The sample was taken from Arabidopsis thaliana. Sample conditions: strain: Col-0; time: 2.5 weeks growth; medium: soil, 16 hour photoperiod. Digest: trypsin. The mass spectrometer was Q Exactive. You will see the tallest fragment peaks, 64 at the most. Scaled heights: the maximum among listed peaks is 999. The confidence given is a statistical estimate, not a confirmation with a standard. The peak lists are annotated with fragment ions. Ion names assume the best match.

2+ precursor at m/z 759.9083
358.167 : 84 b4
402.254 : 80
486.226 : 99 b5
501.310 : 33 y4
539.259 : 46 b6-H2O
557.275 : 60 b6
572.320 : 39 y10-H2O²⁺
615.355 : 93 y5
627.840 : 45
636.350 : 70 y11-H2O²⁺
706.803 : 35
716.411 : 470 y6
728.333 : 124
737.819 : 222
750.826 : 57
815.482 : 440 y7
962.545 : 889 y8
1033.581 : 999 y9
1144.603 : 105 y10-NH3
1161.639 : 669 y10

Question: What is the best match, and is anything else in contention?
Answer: ASAQQAFVTNVINR 99%

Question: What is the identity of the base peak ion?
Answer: The ion observed at m/z 1033.581 is y9. It represents the last 9 residues (AFVTNVINR), charge 1+.

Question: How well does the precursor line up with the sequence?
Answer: Theoretical m/z = 759.9048, thus error = +4.6 ppm.

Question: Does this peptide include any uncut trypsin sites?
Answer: None present.

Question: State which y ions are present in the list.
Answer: y4, y5, y6, y7, y8, y9 and y10.